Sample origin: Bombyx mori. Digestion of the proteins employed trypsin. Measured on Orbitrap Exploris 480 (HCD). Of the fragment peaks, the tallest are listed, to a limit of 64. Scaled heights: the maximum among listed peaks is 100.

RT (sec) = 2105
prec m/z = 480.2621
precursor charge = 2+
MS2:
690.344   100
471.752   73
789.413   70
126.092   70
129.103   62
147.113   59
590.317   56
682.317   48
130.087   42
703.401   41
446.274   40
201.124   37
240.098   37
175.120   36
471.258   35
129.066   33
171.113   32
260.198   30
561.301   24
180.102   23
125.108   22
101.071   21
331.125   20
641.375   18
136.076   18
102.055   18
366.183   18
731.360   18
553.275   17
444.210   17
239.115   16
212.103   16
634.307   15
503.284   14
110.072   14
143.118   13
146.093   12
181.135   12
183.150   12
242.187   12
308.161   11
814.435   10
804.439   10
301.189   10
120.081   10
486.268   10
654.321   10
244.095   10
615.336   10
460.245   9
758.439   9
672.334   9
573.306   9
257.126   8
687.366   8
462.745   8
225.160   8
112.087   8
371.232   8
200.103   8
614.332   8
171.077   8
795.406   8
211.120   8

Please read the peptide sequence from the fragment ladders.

The neutral mass of the precursor (m/z 480.2621, 2+) is 958.510 Da.

The y series goes from the C-terminus, and its starting value is water plus a proton (19.018):
y1 147.113: +128.095 = K
y2 260.198: +113.085 = L/I
y4 503.284: +243.086 = maybe D + Q, or E + N, or G + W; order not shown
y5 590.317: +87.033 = S
y6 703.401: +113.084 = L/I
Gap between the last y ion and the whole peptide (MH+): 256.12 = possibly Q + Q

So far the sequence reads [gap 256.12]LS[gap 243.086]LK, with masses in place of the unread parts. Read L as L or I.

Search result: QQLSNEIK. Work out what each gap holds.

256.12 Da is QQ, whose residues add up to 256.117.
243.086 Da is NE, whose residues add up to 243.086.
Calculated mass 958.508 Da; observed 958.510 Da.

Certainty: 0.99
Explained peaks: 147.11 [y1 +K] | 260.20 [y2 +I] | 503.28 [y4 +NE] | 590.32 [y5 +S] | 703.40 [y6 +L] | 257.13 [b2 +QQ] | 129.10 [y1-H2O] | 130.09 [y1-NH3] | 242.19 [y2-H2O] | 371.23 [y3-H2O] | 814.44 [y7-NH3] | 239.12 [b2-H2O] | 240.10 [b2-NH3] | 553.28 [b5-H2O] | 682.32 [b6-H2O] | 795.41 [b7-H2O] | 101.07 [a1] | 471.26 [prec-H2O(2+)] | 471.75 [prec-NH3(2+)] | 331.13 [internal SNE] | 444.21 [internal LSNE] | 102.06 [imm. E]